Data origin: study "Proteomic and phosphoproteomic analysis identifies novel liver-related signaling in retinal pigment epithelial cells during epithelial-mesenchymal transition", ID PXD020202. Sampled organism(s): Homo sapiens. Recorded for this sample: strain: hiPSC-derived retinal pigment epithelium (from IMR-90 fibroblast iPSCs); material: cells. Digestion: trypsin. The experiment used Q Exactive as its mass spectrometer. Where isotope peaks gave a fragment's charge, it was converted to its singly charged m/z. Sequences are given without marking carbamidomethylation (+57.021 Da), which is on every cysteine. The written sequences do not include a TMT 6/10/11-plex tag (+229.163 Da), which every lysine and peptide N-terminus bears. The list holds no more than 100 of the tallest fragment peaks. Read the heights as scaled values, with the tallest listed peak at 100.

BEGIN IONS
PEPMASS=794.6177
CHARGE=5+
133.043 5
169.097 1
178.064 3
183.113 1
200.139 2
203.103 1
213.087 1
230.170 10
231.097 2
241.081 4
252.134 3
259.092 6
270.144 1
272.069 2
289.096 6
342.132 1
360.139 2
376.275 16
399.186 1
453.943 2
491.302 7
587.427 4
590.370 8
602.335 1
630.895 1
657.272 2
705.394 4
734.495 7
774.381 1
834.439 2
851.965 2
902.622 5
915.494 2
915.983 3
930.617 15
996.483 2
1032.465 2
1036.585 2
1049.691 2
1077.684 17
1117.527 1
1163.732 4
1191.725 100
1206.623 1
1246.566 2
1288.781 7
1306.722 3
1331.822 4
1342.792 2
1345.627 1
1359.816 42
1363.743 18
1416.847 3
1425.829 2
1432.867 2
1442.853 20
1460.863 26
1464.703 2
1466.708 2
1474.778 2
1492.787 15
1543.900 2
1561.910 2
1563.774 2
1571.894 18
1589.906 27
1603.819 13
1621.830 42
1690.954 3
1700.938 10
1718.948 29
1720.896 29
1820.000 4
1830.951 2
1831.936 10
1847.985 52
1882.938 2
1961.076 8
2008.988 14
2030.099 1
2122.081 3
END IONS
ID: KFPVFNPATEEELCQVEEGDKEDVDK
Estimated probability: 99%
Alternatives: none close
Modified residues: only the fixed ones; Formula: C164[13C]16H282N36[15N]4O57S; Precursor error: -0.4 ppm; Explained intensity: 94%; Precursor neutral mass: 3968.052 Da; Order not fixed by the main ion series: P3-V4, C14-Q15, D20-K21
Marked peaks: 376.28 -> y1; 491.30 -> y2; 590.37 -> y3; 705.39 -> y4; 834.44 -> y5; 1306.72 -> y7; 1363.74 -> y8; 1492.79 -> y9; 1621.83 -> y10; 1720.90 -> y11; 2008.99 -> y13; 2122.08 -> y14; 587.43 -> b1; 734.50 -> b2; 930.62 -> b4; 1077.68 -> b5; 1191.73 -> b6; 1288.78 -> b7; 1359.82 -> b8; 1460.86 -> b9; 1589.91 -> b10; 1718.95 -> b11; 1847.99 -> b12; 1961.08 -> b13; 1474.78 -> y9-H2O; 1603.82 -> y10-H2O; 1831.94 -> y12-NH3; 996.48 -> y13-NH3²⁺; 1342.79 -> b8-NH3; 1442.85 -> b9-H2O; 1571.89 -> b10-H2O; 1700.94 -> b11-H2O; 1830.95 -> b12-NH3; 915.49 -> b12-H2O²⁺; 915.98 -> b12-NH3²⁺; 902.62 -> a4; 1049.69 -> a5; 1163.73 -> a6; 1331.82 -> a8; 1432.87 -> a9; 1561.91 -> a10; 1690.95 -> a11; 1820.00 -> a12; 169.10 -> int. PA; 203.10 -> int. TE-CO; 213.09 -> int. TE-H2O; 231.10 -> int. TE; 241.08 -> int. EE-H2O; 252.13 -> int. PAT-H2O; 259.09 -> int. EE; 270.14 -> int. PAT; 289.10 -> int. CQ; 360.14 -> int. TEE; 399.19 -> int. PATE; 602.34 -> int. DKE; 657.27 -> int. PATEEE; 133.04 -> imm C(cam); 230.17 -> whole tag